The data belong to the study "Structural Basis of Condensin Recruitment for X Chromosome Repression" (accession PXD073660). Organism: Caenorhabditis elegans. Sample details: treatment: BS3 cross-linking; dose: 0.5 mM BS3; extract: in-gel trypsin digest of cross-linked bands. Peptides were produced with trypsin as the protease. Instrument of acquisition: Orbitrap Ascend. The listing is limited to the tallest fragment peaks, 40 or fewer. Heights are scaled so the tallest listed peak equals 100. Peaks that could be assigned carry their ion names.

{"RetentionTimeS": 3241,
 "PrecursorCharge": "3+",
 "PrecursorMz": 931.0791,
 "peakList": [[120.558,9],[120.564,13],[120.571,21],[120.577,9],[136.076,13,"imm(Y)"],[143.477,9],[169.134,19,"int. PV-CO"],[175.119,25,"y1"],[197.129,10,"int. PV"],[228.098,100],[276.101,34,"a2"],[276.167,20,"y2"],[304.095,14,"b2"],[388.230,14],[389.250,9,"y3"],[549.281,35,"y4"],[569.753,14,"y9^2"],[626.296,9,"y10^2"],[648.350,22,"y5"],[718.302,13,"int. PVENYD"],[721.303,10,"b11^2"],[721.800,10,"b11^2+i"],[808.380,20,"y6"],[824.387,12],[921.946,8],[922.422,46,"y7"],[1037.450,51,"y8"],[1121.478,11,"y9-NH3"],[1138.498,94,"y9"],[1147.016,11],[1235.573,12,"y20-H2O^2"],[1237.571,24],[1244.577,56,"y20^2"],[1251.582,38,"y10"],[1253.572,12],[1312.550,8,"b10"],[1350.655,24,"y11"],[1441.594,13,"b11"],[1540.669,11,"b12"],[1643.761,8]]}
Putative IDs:
* D(cam)MPVENYDKYEVLTDNC(cam)VC(cam)ITR (0.25)
* (cam)-DMPVENYDKYEVLTDNC(cam)VC(cam)ITR (0.10)
* DM(cam)PVENYDKYEVLTDNC(cam)VC(cam)ITR (0.05)
* anything else (0.60)
Precursor neutral mass: 2790.215 Da